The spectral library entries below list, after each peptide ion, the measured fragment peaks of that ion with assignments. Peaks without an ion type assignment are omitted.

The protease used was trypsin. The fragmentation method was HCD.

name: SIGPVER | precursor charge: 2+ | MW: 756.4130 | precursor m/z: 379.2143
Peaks
127.087 [5%] int GP-CO
155.082 [6%] int GP
173.129 [100%] a2
175.119 [14%] y1
201.123 [9%] b2
250.645 [9%] y4++
254.150 [1%] int GPV
279.156 [4%] y5++
287.135 [2%] y2-NH3
304.162 [3%] y2
383.193 [1%] int GPVE
403.231 [7%] y3
500.283 [10%] y4
539.294 [1%] y5-H2O
540.277 [6%] y5-NH3
557.305 [86%] y5
Posterior probability: 99%

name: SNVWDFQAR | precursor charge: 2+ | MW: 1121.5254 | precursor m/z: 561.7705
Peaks
101.071 [4%] imm(Q)
112.087 [3%] imm(R-NH3)
120.081 [20%] imm(F)
158.092 [3%] y1-NH3
159.092 [21%] imm(W)
174.087 [9%] a2
175.119 [21%] y1
185.056 [12%] b2-NH3
202.082 [100%] b2
229.130 [4%] y2-NH3
235.108 [3%] int DF-CO
246.156 [5%] y2
258.160 [2%] int VW-CO
263.103 [3%] int DF
276.134 [2%] int FQ
284.123 [4%] b3-NH3
286.154 [3%] int VW
301.150 [10%] b3
302.113 [3%] int WD
374.215 [4%] y3
401.183 [2%] int VWD
403.186 [4%] y6-NH3++
487.230 [2%] b4
521.284 [42%] y4
636.311 [48%] y5
805.371 [2%] y6-NH3
822.390 [76%] y6
921.460 [21%] y7
Posterior probability: 99%

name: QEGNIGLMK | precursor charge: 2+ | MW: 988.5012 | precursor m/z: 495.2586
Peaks
101.071 [27%] a1
102.055 [37%] imm(E)
104.053 [51%] imm(M)
129.102 [67%] y1-H2O
130.086 [57%] y1-NH3
143.118 [10%] int IG-CO
147.113 [100%] y1
171.113 [11%] int IG
172.072 [18%] int GN
230.114 [28%] a2
240.098 [12%] b2-H2O
241.082 [54%] b2-NH3
258.108 [11%] b2
260.142 [14%] y2-H2O
278.153 [86%] y2
284.196 [9%] int IGL
285.157 [6%] int GNI
298.104 [11%] b3-NH3
391.237 [18%] y3
411.163 [12%] b4-H2O
412.146 [18%] b4-NH3
448.259 [99%] y4
486.253 [64%] prec-H2O++
524.246 [6%] b5-H2O
525.229 [14%] b5-NH3
561.342 [35%] y5
581.269 [53%] b6-H2O
582.252 [12%] b6-NH3
675.385 [7%] y6
694.351 [46%] b7-H2O
715.379 [20%] y7-NH3
732.407 [62%] y7
825.391 [10%] b8-H2O
861.452 [13%] y8
Posterior probability: 99%

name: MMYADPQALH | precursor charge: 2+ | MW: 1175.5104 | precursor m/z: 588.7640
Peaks
101.071 [5%] imm(Q)
104.053 [62%] imm(M)
110.071 [13%] imm(H)
136.076 [63%] imm(Y)
156.077 [51%] y1
198.124 [2%] int PQ-CO
207.113 [14%] int YA-CO
213.086 [2%] int DP
226.119 [26%] int PQ
235.094 [100%] a2
235.108 [11%] int YA
251.151 [3%] y2-H2O
263.089 [52%] b2
267.117 [21%] int MY-CO
269.161 [23%] y2
283.159 [3%] y5++
295.111 [7%] int MY
297.156 [44%] int PQA
340.199 [23%] y3
341.146 [6%] int DPQ
350.135 [16%] int YAD
366.148 [3%] int MYA
410.240 [37%] int PQAL
412.183 [18%] int ADPQ
426.151 [8%] b3
451.231 [5%] y4-NH3
468.258 [4%] y4
481.177 [5%] int MYAD
497.192 [2%] b4
565.310 [95%] y5
662.328 [2%] y6-H2O
680.337 [17%] y6
751.373 [23%] y7
896.425 [2%] y8-H2O
914.438 [25%] y8
1045.481 [7%] y9
Posterior probability: 99%

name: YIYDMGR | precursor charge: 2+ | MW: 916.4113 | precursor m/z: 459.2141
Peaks
104.053 [3%] imm(M)
112.087 [3%] imm(R-NH3)
136.076 [100%] imm(Y)
158.092 [6%] y1-NH3
175.119 [26%] y1
215.114 [4%] y2-NH3
231.096 [2%] y4-NH3++
232.141 [6%] y2
249.160 [53%] a2
251.103 [2%] int YD-CO
277.154 [3%] b2
279.098 [5%] int YD
346.154 [5%] y3-NH3
363.181 [45%] y3
461.184 [2%] y4-NH3
478.208 [13%] y4
624.246 [3%] y5-NH3
641.272 [73%] y5
754.357 [13%] y6
Posterior probability: 99%